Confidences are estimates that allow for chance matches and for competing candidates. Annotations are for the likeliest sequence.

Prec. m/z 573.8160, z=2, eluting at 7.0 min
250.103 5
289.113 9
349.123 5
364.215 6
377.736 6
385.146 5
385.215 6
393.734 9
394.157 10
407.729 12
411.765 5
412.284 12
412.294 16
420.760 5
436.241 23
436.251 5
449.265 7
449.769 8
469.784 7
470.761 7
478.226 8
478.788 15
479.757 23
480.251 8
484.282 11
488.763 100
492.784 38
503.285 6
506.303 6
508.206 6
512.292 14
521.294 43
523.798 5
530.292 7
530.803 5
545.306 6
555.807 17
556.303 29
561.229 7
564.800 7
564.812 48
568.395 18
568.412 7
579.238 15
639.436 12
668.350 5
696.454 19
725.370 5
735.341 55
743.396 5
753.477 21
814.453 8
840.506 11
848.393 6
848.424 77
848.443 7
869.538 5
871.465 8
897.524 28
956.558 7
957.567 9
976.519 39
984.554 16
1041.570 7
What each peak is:
y11²⁺ 488.763
y10 848.424
y9 735.341
parent-H2O²⁺ 564.812
b12²⁺ 521.294
y11 976.519
b11²⁺ 492.784
b10 897.524
y11-H2O²⁺ 479.757
b8 753.477
b7 696.454
b5 568.395
b11 984.554
b4 412.294
y8 579.238
b12-H2O²⁺ 512.292
b6 639.436
b9 840.506
y5 394.157
y4-H2O 289.113
y11-NH3²⁺ 480.251
b10²⁺+i 449.769
y8-H2O 561.229
b10²⁺ 449.265
b12 1041.570
y12²⁺ 545.306
y7 508.206
y3 250.103
b9²⁺ 420.760
a10 869.538
Peptide: GIKIRAGGSGSGS
Confidence in the match: 99%
Modified residues: none | Molecular formula: C46H83N17O17 | Theoretical neutral mass: 1145.6153 Da | Mass error: +1.9 ppm | Explained intensity: 70% | Cleavages seen: 12 of 12 | Precursor neutral mass: 1145.617 Da | Stretches of unproven order: none

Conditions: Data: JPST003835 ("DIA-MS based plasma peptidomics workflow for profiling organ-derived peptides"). The analysed material came from Mus musculus. Experimental condition: material: muscle; extract: endogenous peptide extract. Peptides analyzed as is, no protease digest. Data were collected on timsTOF HT.